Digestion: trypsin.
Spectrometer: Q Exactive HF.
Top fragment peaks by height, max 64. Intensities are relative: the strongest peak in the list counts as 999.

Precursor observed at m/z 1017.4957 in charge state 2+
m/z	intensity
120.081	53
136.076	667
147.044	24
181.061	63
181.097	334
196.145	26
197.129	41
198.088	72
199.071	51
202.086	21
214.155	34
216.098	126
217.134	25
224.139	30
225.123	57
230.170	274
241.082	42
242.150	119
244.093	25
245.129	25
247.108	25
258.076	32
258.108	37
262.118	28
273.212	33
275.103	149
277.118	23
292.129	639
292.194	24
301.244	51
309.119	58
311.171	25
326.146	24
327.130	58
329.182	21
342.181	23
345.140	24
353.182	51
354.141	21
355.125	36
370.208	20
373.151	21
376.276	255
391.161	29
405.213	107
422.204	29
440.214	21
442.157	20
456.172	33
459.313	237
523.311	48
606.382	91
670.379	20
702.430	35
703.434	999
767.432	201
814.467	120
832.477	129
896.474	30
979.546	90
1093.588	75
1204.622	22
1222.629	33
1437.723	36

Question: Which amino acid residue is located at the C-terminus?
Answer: Lysine, K.

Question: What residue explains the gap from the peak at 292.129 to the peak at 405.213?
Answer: The gap is 113.084, which matches leucine or isoleucine (L/I), residue mass 113.084.

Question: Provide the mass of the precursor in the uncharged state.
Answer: M = (m/z − 1.00728) × 2 = 2032.977 Da.

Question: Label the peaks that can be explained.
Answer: Imm-F 120.081, Imm-Y 136.076, tag ion 230.170, b2-NH3 275.103, b2 292.129, internal-LQS-H2O 311.171, internal-SQE-H2O 327.130, internal-LQS 329.182, internal-SQE 345.140, internal-QLQ 370.208, internal-ENF-H2O 373.151, y1 376.276, internal-ENF 391.161, b3 405.213, y2-CH4SO 459.313, y2 523.311, y3-CH4SO 606.382, y3 670.379, y4-CH4SO 703.434, y4 767.432, y5-CH4SO 832.477, y5 896.474, y6-CH4SO 979.546, y7-CH4SO 1093.588, y8-CH4SO 1222.629, y10-CH4SO 1437.723

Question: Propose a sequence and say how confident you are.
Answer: {"YQLQSQENFEPFM[Oxidation]K[TMT6plex]": "99%"}

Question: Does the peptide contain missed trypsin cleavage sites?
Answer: Count: 0.

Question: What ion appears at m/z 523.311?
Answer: That's y2 at m/z 523.311, in other words the last 2 residues (MK), charge 1+.

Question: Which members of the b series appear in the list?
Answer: b2 and b3.

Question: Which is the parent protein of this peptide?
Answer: Fatty acid-binding protein, liver (Fabp1, P12710), residues 7 to 20.